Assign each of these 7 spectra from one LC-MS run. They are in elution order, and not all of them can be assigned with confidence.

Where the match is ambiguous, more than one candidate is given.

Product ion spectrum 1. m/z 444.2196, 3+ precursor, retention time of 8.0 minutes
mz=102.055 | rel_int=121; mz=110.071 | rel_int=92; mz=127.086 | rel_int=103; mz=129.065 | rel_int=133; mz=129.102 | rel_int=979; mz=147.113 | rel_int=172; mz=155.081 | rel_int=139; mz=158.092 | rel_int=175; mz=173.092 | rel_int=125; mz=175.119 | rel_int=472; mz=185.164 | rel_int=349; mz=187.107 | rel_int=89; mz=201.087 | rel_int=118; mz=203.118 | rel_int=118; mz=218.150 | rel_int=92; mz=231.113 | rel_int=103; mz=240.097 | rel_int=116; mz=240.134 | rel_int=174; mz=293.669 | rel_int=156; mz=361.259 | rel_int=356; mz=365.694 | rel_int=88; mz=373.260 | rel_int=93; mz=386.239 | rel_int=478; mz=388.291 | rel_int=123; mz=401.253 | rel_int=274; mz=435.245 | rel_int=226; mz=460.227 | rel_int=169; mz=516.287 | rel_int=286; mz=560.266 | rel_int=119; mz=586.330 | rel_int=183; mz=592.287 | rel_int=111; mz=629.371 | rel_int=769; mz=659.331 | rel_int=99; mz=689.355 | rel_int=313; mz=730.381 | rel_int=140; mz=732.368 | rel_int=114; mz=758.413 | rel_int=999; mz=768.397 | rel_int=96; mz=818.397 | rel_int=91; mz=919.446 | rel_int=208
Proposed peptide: EQQDVGSPDKAR isolated at M+1 - 60%
Peak annotations: [(175.119, "y1"), (586.330, "y5"), (293.669, "y5++"), (730.381, "y7"), (365.694, "y7++"), (158.092, "y1-NH3"), (592.287, "y11-NH3++"), (240.097, "b2-H2O"), (102.055, "a1")]

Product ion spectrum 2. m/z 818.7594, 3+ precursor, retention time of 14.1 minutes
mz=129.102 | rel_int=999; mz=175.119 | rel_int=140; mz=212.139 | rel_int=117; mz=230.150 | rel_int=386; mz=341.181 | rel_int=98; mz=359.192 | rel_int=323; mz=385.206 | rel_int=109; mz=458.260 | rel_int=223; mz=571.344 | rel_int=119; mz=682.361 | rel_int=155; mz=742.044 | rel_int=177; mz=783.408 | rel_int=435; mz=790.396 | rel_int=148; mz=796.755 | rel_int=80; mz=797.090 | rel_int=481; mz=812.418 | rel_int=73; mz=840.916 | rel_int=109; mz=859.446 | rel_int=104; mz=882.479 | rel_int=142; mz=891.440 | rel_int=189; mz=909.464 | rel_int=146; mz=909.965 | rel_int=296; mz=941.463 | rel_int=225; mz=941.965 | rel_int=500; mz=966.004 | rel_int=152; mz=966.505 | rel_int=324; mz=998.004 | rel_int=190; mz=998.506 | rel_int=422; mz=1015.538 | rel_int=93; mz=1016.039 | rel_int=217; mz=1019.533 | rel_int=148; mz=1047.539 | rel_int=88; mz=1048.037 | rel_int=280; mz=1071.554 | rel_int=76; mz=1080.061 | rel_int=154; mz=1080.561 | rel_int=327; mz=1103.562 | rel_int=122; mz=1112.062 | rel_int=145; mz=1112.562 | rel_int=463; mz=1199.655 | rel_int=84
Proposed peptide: TKEVITTKQEQM(+15.99)HVTHEQIR isolated at M+2 - 90%
Cleavages seen: 9 of 19
Order taken from the database: T1-K2, T6-M12, H16-I19
Peak annotations: [(175.119, "y1"), (682.361, "y5"), (783.408, "y6"), (882.479, "y7"), (1019.533, "y8"), (941.463, "y15++"), (998.004, "y16++"), (1047.539, "y17++"), (1112.062, "y18++"), (230.150, "b2"), (359.192, "b3"), (458.260, "b4"), (571.344, "b5"), (909.464, "y15-CH4SO++"), (966.004, "y16-CH4SO++"), (1015.538, "y17-CH4SO++"), (1080.061, "y18-CH4SO++"), (212.139, "b2-H2O"), (341.181, "b3-H2O"), (796.755, "prec-CH4SO+++"), (812.418, "prec-NH3+++"), (797.090, "prec-CH4SO+++ M+1"), (909.965, "y15-CH4SO++ M+1"), (941.965, "y15++ M+1"), (966.505, "y16-CH4SO++ M+1"), (998.506, "y16++ M+1"), (1016.039, "y17-CH4SO++ M+1"), (1048.037, "y17++ M+1"), (1080.561, "y18-CH4SO++ M+1"), (1112.562, "y18++ M+1")]

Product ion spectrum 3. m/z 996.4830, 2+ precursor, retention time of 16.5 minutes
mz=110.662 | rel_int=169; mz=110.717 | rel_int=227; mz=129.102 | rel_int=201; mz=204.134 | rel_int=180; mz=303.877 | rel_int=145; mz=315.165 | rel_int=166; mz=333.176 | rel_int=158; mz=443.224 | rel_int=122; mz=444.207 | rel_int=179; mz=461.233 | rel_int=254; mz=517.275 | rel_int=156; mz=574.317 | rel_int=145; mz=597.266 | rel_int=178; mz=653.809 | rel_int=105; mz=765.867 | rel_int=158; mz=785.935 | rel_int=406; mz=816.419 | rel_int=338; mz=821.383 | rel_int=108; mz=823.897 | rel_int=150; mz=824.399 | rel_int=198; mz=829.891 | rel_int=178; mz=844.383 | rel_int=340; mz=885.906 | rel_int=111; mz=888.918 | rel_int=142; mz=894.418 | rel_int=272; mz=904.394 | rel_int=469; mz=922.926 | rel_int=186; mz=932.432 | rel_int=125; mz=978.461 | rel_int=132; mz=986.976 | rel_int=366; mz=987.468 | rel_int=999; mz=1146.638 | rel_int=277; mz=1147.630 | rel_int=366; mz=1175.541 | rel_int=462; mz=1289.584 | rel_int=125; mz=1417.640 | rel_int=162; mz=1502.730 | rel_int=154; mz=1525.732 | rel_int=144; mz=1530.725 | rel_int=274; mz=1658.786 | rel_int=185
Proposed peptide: SKENPRNFSDNQLQEGK isolated at M+1 - 98%
Cleavages seen: 8 of 16
Order taken from the database: S1-E3, N4-D10
Peak annotations: [(204.134, "y2"), (333.176, "y3"), (461.233, "y4"), (574.317, "y5"), (816.419, "y7"), (823.897, "y14++"), (1175.541, "b10"), (1289.584, "b11"), (1417.640, "b12"), (1530.725, "b13"), (765.867, "b13++"), (1658.786, "b14"), (829.891, "b14++"), (894.418, "b15++"), (922.926, "b16++"), (129.102, "y1-H2O"), (315.165, "y3-H2O"), (443.224, "y4-H2O"), (444.207, "y4-NH3"), (821.383, "b14-NH3++"), (885.906, "b15-NH3++"), (1502.730, "a13"), (986.976, "prec-H2O++"), (987.468, "prec-NH3++"), (824.399, "y14++ M+1")]

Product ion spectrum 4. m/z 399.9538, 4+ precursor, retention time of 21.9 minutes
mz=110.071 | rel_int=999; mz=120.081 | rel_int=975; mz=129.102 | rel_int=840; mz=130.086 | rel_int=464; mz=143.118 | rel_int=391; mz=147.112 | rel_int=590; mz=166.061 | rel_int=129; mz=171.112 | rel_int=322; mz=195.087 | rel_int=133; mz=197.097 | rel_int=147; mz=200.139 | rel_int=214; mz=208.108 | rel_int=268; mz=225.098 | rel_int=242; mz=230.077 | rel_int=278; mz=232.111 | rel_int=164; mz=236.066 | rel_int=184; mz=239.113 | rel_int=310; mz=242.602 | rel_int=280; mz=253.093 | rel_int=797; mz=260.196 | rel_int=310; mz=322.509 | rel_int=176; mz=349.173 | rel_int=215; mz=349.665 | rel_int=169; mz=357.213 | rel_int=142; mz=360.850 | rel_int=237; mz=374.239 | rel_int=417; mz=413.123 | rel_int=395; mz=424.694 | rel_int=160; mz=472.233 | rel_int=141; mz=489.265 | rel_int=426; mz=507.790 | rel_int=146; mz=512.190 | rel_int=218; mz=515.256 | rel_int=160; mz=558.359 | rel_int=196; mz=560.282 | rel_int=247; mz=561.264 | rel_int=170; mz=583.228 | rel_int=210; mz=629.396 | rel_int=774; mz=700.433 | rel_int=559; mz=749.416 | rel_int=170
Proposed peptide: DHC(+57.02)VAHKLFN(+0.98)NLK - 95%
Cleavages seen: 9 of 12
Order taken from the database: D1-H2, H6-K7, L8-F9
Peak annotations: [(147.112, "y1"), (260.196, "y2"), (374.239, "y3"), (489.265, "y4"), (749.416, "y6"), (507.790, "y8++"), (253.093, "b2"), (413.123, "b3"), (512.190, "b4"), (583.228, "b5"), (424.694, "b7++"), (129.102, "y1-H2O"), (130.086, "y1-NH3"), (357.213, "y3-NH3"), (225.098, "a2"), (143.118, "internal VA-CO"), (171.112, "internal VA"), (230.077, "internal N(+0.98)N"), (110.071, "H immonium"), (120.081, "F immonium")]

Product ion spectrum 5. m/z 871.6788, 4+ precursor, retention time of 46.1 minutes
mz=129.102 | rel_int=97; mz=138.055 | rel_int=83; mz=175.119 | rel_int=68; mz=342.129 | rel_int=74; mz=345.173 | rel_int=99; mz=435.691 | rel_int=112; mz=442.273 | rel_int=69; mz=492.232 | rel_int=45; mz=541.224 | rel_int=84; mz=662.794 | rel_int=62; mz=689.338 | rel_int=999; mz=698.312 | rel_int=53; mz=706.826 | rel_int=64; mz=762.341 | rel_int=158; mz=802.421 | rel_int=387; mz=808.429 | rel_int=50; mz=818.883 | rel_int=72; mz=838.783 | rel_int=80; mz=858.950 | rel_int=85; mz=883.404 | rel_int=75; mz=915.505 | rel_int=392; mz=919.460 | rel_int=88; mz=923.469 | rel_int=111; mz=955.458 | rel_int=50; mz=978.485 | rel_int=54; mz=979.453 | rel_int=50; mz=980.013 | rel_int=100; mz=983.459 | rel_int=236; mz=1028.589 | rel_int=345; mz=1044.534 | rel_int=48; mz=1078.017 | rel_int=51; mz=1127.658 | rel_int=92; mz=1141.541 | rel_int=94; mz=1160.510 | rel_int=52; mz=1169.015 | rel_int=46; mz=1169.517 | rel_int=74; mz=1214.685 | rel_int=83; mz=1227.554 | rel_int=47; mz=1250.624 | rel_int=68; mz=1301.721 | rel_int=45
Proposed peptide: AM(+15.99)KDGVHDIPEDAQLETAENSSVIIIPEC(+57.02)KR isolated at M+2 - 95%; or AMKDGVH(+15.99)DIPEDAQLETAENSSVIIIPEC(+57.02)KR isolated at M+2 - 5%
The site of the modification is ambiguous.
Cleavages seen: 16 of 30
Order taken from the database: A1-D8, P10-D12, A18-N20, P27-K30
Peak annotations (first sequence): [(175.119, "y1"), (689.338, "y5"), (345.173, "y5++"), (802.421, "y6"), (915.505, "y7"), (1028.589, "y8"), (1127.658, "y9"), (1214.685, "y10"), (1301.721, "y11"), (808.429, "y14++"), (858.950, "y15++"), (923.469, "y16++"), (980.013, "y17++"), (435.691, "b8++"), (983.459, "b9"), (492.232, "b9++"), (662.794, "b12++"), (698.312, "b13++"), (762.341, "b14++"), (818.883, "b15++"), (883.404, "b16++"), (1227.554, "b23++"), (919.460, "b9-CH4SO"), (1169.015, "b22-H2O++"), (1169.517, "b22-NH3++"), (955.458, "a9"), (342.129, "internal PED"), (541.224, "internal PEDAQ")]

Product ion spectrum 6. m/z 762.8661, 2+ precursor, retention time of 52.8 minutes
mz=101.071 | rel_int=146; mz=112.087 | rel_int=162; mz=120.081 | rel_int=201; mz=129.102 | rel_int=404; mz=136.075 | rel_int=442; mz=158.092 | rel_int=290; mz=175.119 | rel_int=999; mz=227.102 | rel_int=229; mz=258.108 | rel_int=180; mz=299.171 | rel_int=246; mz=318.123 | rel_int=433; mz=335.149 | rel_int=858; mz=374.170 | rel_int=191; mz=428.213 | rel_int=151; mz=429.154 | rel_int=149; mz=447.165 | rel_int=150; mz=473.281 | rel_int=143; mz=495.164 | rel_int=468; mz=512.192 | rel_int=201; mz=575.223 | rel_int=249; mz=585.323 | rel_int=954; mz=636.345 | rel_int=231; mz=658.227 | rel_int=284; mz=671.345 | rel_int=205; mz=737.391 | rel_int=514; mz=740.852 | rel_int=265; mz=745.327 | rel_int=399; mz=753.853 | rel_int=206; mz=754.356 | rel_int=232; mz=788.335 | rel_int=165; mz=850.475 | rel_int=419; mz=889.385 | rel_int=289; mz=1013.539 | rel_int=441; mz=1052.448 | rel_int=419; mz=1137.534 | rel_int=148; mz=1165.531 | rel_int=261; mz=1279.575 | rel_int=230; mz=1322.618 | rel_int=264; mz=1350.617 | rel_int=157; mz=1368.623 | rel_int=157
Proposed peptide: C(+39.99)PDRYLTYLNAR - 70%
Peak annotations: [(175.119, "y1"), (473.281, "y4"), (636.345, "y5"), (737.391, "y6"), (850.475, "y7"), (1013.539, "y8"), (585.323, "y9++"), (512.192, "b4"), (788.335, "b6"), (889.385, "b7"), (1052.448, "b8"), (1165.531, "b9"), (1279.575, "b10"), (1350.617, "b11"), (158.092, "y1-NH3"), (495.164, "b4-NH3"), (658.227, "b5-NH3"), (1137.534, "a9"), (1322.618, "a11"), (753.853, "prec-H2O++"), (754.356, "prec-NH3++"), (299.171, "internal LNA"), (112.087, "R-NH3 immonium"), (136.075, "Y immonium")]

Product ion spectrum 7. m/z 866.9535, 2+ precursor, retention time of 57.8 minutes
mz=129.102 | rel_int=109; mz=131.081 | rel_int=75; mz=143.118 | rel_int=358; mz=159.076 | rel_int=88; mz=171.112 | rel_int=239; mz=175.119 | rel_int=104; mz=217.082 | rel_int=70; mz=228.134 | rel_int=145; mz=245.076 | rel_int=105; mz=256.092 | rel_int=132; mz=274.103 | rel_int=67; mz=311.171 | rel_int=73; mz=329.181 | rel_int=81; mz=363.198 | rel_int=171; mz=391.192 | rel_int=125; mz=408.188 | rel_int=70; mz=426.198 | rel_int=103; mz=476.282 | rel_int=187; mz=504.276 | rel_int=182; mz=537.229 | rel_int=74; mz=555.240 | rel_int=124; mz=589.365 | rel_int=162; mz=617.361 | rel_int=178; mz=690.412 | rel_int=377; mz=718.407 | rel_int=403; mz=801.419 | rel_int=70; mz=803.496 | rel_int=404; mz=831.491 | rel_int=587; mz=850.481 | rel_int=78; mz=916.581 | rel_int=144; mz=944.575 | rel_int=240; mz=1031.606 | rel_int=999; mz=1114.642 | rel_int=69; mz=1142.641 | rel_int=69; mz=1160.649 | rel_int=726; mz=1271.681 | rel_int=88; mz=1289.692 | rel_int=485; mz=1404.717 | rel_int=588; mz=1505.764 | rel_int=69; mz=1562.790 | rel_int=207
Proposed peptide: GLGTDEESILTLLTS(+27.99)R - 35%; or GLGTDEES(+27.99)ILTLLTSR - 30%; or GLGTDEESILTLLT(+27.99)SR - 10%; or GLGTDEESILT(+27.99)LLTSR - 10%
The site of the modification is ambiguous.
Peak annotations (first sequence): [(175.119, "y1"), (391.192, "y3"), (504.276, "y4"), (617.361, "y5"), (718.407, "y6"), (831.491, "y7"), (944.575, "y8"), (1031.606, "y9"), (1160.649, "y10"), (1289.692, "y11"), (1404.717, "y12"), (1505.764, "y13"), (1562.790, "y14"), (171.112, "b2"), (228.134, "b3"), (329.181, "b4"), (1142.641, "y10-H2O"), (1271.681, "y11-H2O"), (311.171, "b4-H2O"), (426.198, "b5-H2O"), (555.240, "b6-H2O"), (143.118, "a2"), (131.081, "internal GT-CO"), (159.076, "internal GT"), (217.082, "internal TD"), (245.076, "internal DE"), (256.092, "internal GTD-H2O"), (274.103, "internal GTD")]

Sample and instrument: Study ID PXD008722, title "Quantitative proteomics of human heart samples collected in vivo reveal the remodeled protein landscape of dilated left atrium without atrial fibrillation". The analysed material came from Homo sapiens. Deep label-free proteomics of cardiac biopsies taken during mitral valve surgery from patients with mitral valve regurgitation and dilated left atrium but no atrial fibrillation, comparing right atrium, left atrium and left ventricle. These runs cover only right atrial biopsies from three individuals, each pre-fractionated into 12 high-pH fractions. Recorded for this sample: material: right atrium biopsy; clinical group: mitral valve regurgitation; fraction: 3. Digest: trypsin. How were the spectra acquired? On Q Exactive, using HCD.